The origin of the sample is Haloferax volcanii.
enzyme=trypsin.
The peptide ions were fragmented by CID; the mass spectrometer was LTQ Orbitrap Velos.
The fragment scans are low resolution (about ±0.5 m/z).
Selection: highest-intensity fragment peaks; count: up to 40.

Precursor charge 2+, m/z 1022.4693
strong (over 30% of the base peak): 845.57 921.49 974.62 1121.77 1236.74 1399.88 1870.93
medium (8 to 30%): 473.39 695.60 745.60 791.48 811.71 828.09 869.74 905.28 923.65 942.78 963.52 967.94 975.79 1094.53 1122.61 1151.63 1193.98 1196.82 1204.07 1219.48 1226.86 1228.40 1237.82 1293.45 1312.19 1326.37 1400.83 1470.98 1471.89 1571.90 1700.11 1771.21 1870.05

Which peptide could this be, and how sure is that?
LMISEAYDFEDQEQAVR, secure

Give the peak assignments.
473.39 (y4), 845.57 (y7), 923.65 (b8), 974.62 (y8), 975.79 (y8 iso1), 1121.77 (y9), 1122.61 (y9 iso1), 1236.74 (y10), 1237.82 (y10 iso1), 1399.88 (y11), 1400.83 (y11 iso1), 1470.98 (y12), 1471.89 (y12 iso1), 1571.90 (b13), 1870.05 (b16)

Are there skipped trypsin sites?
Zero missed sites.

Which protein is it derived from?
DNA repair and recombination protein RadB (radB, A0A6C0UUY7), residues 86 to 102.

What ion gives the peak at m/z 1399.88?
m/z: 1399.88 | Ion: y11 | Description: the last 11 residues (YDFEDQEQAVR), charge 1+